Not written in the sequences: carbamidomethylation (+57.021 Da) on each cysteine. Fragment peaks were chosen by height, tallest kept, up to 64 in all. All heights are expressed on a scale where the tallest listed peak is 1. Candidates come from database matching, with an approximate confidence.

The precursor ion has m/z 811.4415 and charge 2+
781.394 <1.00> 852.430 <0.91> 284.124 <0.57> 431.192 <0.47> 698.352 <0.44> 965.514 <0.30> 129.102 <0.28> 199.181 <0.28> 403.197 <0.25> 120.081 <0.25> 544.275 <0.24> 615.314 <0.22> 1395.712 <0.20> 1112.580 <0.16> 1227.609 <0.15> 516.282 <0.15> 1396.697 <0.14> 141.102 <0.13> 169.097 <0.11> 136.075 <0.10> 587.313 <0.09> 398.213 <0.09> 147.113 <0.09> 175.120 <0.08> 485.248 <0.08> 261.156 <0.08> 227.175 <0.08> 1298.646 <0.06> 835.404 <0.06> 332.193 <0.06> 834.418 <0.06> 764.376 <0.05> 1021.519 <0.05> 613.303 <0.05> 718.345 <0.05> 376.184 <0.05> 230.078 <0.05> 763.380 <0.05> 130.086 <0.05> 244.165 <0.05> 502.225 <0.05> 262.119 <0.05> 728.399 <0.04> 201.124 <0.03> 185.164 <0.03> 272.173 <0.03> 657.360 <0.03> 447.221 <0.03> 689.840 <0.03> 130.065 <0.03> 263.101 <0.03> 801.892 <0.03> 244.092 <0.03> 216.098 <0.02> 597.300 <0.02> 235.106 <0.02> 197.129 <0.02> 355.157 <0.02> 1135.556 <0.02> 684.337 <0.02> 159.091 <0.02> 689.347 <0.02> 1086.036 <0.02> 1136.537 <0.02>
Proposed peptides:
1. LIPADFIAPAQSHNK	0.99
Molecular formula: C74H116N20O21
Calculated monoisotopic mass: 1620.8624 Da
Precursor error: +3.7 ppm
Measured neutral mass: 1620.868 Da
Residues whose order the peaks leave open: none
Ion assignments: 120.081 is immonium F | 129.102 is y1-H2O | 130.086 is y1-NH3 | 141.102 is internal PA-CO | 147.113 is y1 | 169.097 is internal PA | 199.181 is a2 | 216.098 is internal QS | 227.175 is b2 | 235.106 is internal DF-CO | 261.156 is y2 | 263.101 is internal DF | 284.124 is internal PAD | 376.184 is internal DFI | 398.213 is y3 | 431.192 is internal PADF | 447.221 is internal ADFI | 485.248 is y4 | 544.275 is internal PADFI | 613.303 is y5 | 615.314 is internal PADFIA | 657.360 is b6 | 684.337 is y6 | 689.347 is y13-H2O++ | 689.840 is y13-NH3++ | 698.352 is y13++ | 763.380 is y7-H2O | 781.394 is y7 | 834.418 is y8-H2O | 835.404 is y8-NH3 | 852.430 is y8 | 965.514 is y9 | 1112.580 is y10 | 1227.609 is y11 | 1298.646 is y12

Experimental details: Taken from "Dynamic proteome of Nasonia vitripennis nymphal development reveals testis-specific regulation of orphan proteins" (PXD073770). Taxonomy: Nasonia vitripennis. The sample was digested using trypsin. Instrument = Q Exactive HF.